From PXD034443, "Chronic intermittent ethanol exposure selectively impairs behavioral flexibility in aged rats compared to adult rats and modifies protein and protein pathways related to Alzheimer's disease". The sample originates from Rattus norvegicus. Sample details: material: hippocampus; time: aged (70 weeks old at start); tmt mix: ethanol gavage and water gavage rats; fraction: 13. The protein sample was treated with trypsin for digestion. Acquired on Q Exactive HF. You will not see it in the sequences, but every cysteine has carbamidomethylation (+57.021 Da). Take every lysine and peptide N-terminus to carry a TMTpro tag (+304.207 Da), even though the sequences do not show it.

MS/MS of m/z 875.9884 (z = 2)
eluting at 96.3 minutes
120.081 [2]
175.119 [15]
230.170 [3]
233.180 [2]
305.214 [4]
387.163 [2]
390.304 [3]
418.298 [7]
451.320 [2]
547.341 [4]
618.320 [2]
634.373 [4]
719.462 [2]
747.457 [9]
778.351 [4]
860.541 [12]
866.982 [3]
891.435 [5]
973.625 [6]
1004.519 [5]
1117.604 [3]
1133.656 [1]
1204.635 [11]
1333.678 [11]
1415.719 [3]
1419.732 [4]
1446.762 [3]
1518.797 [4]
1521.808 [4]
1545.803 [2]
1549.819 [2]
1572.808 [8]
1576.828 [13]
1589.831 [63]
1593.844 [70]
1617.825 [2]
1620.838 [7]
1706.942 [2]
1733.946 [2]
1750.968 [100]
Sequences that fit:
1. LESLLLCTLNDR: 99%
Formula: C69[13C]7H132N18[15N]2O24S
Monoisotopic mass: 1749.9620 Da
Bond coverage: 8 of 11
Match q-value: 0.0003
Protein: Ras GTPase-activating protein 1 (Rasa1, P50904)
Protein positions: 756-767
Precursor neutral mass: 1749.962 Da
Stretches of unproven order: T8-D11
Assignments: precursor = 1750.97; y1 = 175.12; b5 = 860.54; y11 = 1333.68; y10 = 1204.64; b4 = 747.46; b1 = 418.30; b6 = 973.63; y7 = 891.44; y8 = 1004.52; b3 = 634.37; b2 = 547.34; cleaved tag = 305.21; y6 = 778.35; a1 = 390.30; y9 = 1117.60; precursor-H2O 2+ = 866.98; y5 = 618.32; a4 = 719.46; y3-NH3 = 387.16; b7 = 1133.66